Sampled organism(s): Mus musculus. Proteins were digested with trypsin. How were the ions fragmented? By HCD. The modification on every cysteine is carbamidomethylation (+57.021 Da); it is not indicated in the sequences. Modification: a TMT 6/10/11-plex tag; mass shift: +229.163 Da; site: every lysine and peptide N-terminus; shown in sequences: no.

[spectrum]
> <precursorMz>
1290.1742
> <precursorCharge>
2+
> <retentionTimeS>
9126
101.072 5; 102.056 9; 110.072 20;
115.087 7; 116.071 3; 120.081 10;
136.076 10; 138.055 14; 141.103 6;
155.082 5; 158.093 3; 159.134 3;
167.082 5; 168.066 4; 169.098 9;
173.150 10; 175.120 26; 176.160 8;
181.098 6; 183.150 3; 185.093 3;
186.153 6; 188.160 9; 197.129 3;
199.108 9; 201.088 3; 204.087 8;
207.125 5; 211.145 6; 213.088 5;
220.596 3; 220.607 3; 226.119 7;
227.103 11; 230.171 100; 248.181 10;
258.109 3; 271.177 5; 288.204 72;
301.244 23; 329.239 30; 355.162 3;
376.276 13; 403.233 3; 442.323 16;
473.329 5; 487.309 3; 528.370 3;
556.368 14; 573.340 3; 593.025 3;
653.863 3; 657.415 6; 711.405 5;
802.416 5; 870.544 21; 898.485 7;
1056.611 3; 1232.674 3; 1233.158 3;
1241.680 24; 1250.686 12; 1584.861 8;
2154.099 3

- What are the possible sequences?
  VLNTGS[Phospho]DVEEAVADALLLGDIR - high, 98%

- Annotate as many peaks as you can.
  102.056 Imm-E, 158.093 y1-NH3, 175.120 y1, 230.171 whole tag, 258.109 internal ADA, 271.177 y2-NH3, 288.204 y2, 301.244 a1, 329.239 b1, 403.233 y3, 442.323 b2, 528.370 a3, 556.368 b3, 573.340 y5, 657.415 b4, 870.544 y8, 898.485 b7-H3PO4, 1056.611 y10

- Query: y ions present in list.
  y1, y2, y3, y5, y8 and y10.

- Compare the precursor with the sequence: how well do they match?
  Taking 1290.1620 as the calculated m/z, the error equals +9.5 ppm.